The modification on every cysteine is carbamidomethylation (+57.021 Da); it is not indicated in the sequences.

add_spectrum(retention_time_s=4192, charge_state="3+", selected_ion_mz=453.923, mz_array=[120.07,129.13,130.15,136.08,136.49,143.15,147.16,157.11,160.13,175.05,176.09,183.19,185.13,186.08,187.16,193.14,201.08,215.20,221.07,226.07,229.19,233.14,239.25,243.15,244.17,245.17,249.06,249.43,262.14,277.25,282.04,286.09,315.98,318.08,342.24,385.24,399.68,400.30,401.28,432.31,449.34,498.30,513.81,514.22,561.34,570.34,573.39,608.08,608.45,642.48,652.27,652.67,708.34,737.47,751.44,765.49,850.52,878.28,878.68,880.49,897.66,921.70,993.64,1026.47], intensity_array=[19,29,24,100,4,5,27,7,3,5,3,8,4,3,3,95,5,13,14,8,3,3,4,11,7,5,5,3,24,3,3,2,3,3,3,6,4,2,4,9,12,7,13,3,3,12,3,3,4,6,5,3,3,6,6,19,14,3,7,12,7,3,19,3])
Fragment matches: [(147.16, "y1 +K"), (262.14, "y2 +D"), (432.31, "y4 +GI"), (642.48, "y6 +PI"), (897.66, "y8 +VR"), (449.34, "y8 2+"), (513.81, "y9 2+ +E"), (570.34, "y10 2+ +L"), (221.07, "b2 +GY"), (129.13, "y1-H2O"), (193.14, "a2"), (136.08, "imm(Y)")]
Top hit: GYLEVRPIGIDK [near certain]
Chemical formula: C62H102N16O18 | Share of listed intensity explained: 53% | Cleavages seen: 7 of 11 | Protein: CBM20 domain-containing protein (AB1Y20_005174, A0AB34J3I5) | Neutral mass: 1358.747 Da | Stretches of unproven order: G1-Y2, V5-R6, P7-I8, G9-I10

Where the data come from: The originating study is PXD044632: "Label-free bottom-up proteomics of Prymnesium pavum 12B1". Origin (species): Prymnesium parvum. Recorded for this sample: strain: 12B1; material: lyophilized cell pellet; extract: tryptic peptides (urea/SDS lysate). Protease used: trypsin. Spectra were acquired by HCD fragmentation; the instrument was Orbitrap Fusion. Fragment tolerance: 0.5 m/z.